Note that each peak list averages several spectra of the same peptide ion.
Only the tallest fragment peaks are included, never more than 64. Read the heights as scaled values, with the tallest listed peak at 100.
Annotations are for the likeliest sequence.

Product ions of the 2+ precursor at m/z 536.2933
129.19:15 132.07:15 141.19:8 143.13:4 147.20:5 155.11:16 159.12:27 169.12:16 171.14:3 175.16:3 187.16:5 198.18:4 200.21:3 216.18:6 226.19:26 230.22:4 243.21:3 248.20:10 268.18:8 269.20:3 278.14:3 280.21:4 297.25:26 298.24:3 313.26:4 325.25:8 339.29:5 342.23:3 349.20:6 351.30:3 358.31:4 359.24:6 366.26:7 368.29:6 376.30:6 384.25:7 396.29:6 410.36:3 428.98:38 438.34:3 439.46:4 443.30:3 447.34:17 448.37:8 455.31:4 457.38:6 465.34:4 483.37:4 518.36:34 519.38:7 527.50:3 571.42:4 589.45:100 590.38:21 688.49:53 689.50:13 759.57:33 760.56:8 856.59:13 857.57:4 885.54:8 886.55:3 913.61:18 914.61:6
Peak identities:
m/z 147.20: y1 +K
m/z 248.20: y2 +T
m/z 376.30: y3 +Q
m/z 447.34: y4 +A
m/z 518.36: y5 +A
m/z 589.45: y6 +A
m/z 688.49: y7 +V
m/z 759.57: y8 +A
m/z 856.59: y9 +P
m/z 428.98: y9 2+
m/z 913.61: y10 +G
m/z 457.38: y10 2+
m/z 159.12: b2 +SA
m/z 216.18: b3 +G
m/z 313.26: b4 +P
m/z 384.25: b5 +A
m/z 483.37: b6 +V
m/z 129.19: y1-H2O
m/z 230.22: y2-H2O
m/z 358.31: y3-H2O
m/z 359.24: y3-NH3
m/z 571.42: y6-H2O
m/z 141.19: b2-H2O
m/z 198.18: b3-H2O
m/z 366.26: b5-H2O
m/z 465.34: b6-H2O
m/z 455.31: a6
m/z 519.38: y5 isotope
m/z 590.38: y6 isotope
m/z 689.50: y7 isotope
m/z 760.56: y8 isotope
m/z 857.57: y9 isotope
m/z 914.61: y10 isotope
Candidates, best first:
- SAGPAVAAAQTK - 99%
Calculated mass: 1070.5720 Da; Explained intensity: 70%; Bond coverage: 10 of 11; Residues whose order the peaks leave open: S1-A2

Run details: The sample under study is from Zea mays. Acquired with HCD fragmentation. The fragment scans are low resolution (about ±0.5 m/z).